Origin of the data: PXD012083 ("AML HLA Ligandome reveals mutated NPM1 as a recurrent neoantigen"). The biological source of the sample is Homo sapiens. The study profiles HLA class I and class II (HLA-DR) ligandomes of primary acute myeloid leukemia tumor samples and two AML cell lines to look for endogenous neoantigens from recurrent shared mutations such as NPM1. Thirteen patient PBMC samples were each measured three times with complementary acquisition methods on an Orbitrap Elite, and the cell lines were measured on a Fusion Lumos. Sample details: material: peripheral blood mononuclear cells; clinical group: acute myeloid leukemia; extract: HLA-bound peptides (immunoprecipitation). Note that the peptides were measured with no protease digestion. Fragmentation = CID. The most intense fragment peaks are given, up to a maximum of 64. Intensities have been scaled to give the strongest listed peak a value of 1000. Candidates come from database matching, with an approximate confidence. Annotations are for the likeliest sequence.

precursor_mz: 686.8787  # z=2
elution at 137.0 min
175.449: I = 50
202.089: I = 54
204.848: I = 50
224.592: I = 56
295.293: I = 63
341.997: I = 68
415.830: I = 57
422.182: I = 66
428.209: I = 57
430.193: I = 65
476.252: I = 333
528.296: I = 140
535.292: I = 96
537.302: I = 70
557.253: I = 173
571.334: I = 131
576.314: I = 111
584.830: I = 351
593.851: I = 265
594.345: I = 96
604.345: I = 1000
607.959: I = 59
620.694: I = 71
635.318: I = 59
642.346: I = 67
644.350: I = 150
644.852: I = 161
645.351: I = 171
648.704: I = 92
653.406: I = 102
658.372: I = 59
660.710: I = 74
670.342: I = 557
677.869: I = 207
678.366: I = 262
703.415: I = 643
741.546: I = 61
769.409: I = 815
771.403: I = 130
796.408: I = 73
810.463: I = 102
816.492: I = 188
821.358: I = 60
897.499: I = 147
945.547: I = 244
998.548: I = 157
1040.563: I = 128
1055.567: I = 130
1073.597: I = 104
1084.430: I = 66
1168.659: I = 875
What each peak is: 476.25 [y4] | 604.35 [y5] | 703.42 [y6] | 816.49 [y7] | 945.55 [y8] | 1073.60 [y9] | 537.30 [y9++] | 593.85 [y10++] | 658.37 [y11++] | 428.21 [b4] | 557.25 [b5] | 670.34 [b6] | 769.41 [b7] | 897.50 [b8] | 998.55 [b9] | 1055.57 [b10] | 528.30 [b10++] | 1168.66 [b11] | 584.83 [b11++] | 576.31 [b11-NH3++] | 642.35 [a6] | 677.87 [precursor-H2O++] | 678.37 [precursor-NH3++]
Interpretation: GEIQEIVKTGLW
Match probability: 0.99
Precursor mass error: +2.2 ppm
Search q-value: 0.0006
Protein: Coatomer subunit beta' (COPB2, P35606)
Residues: 518-529
Species: Homo sapiens